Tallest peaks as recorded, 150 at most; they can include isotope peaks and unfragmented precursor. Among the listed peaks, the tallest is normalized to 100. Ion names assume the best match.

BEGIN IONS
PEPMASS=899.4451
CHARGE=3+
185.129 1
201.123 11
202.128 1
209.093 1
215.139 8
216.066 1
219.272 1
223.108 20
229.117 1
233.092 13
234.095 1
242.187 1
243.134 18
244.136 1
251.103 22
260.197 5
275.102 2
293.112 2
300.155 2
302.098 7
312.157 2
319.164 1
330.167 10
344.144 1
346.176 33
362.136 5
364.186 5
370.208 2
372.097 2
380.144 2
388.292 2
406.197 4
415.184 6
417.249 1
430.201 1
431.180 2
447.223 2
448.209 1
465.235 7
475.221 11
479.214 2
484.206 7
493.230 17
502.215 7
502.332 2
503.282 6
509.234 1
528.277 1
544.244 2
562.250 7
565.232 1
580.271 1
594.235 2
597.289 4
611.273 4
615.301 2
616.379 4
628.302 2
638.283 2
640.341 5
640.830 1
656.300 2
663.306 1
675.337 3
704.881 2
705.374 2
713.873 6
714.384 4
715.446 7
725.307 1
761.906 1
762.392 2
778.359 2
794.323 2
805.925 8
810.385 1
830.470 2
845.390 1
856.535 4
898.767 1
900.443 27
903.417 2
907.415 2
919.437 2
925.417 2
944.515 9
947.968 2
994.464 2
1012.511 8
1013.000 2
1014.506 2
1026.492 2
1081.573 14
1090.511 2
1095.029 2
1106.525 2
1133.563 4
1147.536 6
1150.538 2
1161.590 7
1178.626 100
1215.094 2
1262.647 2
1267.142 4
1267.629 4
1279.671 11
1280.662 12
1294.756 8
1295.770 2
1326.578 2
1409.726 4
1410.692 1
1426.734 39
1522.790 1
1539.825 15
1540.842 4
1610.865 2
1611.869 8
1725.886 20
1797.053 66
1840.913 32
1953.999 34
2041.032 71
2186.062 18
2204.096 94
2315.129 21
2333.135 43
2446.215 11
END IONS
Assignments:
185.129: int. AI
201.123: int. SL
202.128: int. SL iso1
215.139: int. LE-CO
223.108: a2
229.117: int. LD
233.092: b2-H2O
234.095: b2-H2O iso1
242.187: y2-H2O
243.134: int. LE
244.136: int. LE iso1
251.103: b2
260.197: y2
275.102: int. EY-H2O
293.112: int. EY
300.155: int. DAI
302.098: int. DDA
312.157: int. SLE-H2O
330.167: int. SLE
344.144: int. LDD
346.176: b3-H2O
362.136: int. EYS-H2O
364.186: b3
380.144: int. EYS
388.292: y3
406.197: int. LEY
415.184: int. LDDA
431.180: int. SLDD
447.223: int. DAIF
465.235: a4
475.221: b4-H2O
479.214: int. YSLD
493.230: b4
502.332: y4
616.379: y5
638.283: b5-H2O
640.341: y11^2
656.300: b5
713.873: y12^2
715.446: y6
725.307: b6-H2O
761.906: y13-NH3^2
805.925: y14^2
830.470: y7
925.417: b16-NH3^2
944.515: y8
1012.511: y18-NH3^2
1081.573: y9
1161.590: y10-NH3
1178.626: y10
1215.094: y21-NH3^2
1262.647: y11-NH3
1267.142: y22^2
1279.671: y11
1409.726: y12-NH3
1426.734: y12
1522.790: y13-NH3
1539.825: y13
1610.865: y14
1725.886: y15
1840.913: y16
1953.999: y17
2041.032: y18
2186.062: y19-H2O
2204.096: y19
2315.129: y20-H2O
2333.135: y20
2446.215: y21
Peptide call: YSLEYSLDDAIFTPHNDVNNKLK
Chance of being right: 99%
Modified residues: none
Molecular formula: C121H182N30O40
Calculated monoisotopic mass: 2695.3130 Da
Mass error: +0.2 ppm
Order not shown by the fragments: L22-K23

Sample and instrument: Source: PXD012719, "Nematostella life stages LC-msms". The sample was obtained from Nematostella vectensis. Peptides were generated by digestion with trypsin. Instrument | Q Exactive. Peaks come from MaxQuant's processed lists, in which most multiply charged fragments are given as 1+.